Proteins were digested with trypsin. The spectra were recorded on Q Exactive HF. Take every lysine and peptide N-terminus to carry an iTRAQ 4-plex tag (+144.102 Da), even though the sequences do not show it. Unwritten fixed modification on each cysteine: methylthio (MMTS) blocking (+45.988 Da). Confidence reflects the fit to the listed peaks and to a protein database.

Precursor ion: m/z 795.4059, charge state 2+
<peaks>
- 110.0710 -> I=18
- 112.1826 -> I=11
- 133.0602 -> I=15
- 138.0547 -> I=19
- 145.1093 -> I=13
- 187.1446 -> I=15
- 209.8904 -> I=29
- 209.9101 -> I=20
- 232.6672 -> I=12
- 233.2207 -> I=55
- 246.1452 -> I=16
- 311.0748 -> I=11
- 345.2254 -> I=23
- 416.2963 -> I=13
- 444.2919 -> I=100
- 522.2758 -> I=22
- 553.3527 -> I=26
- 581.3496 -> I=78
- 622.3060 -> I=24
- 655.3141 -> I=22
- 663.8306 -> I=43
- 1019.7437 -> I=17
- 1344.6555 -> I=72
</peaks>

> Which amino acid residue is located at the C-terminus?
Asparagine, written N.

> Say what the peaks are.
110.0710 -> immonium H | 133.0602 -> y1 | 145.1093 -> tag ion | 246.1452 -> y2 | 345.2254 -> b2 | 416.2963 -> a3 | 444.2919 -> b3 | 553.3527 -> a4 | 581.3496 -> b4 | 622.3060 -> b10^2 | 663.8306 -> b11-18^2 | 1344.6555 -> b11

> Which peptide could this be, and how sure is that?
SIVHPSYNSNTLN 99%

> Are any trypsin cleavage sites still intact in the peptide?
No missed sites.

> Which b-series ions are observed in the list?
b2, b3, b4, b10 and b11.

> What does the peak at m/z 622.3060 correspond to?
You are looking at b10^2 at m/z 622.3060, which corresponds to the first 10 residues (SIVHPSYNSN), charge 2+.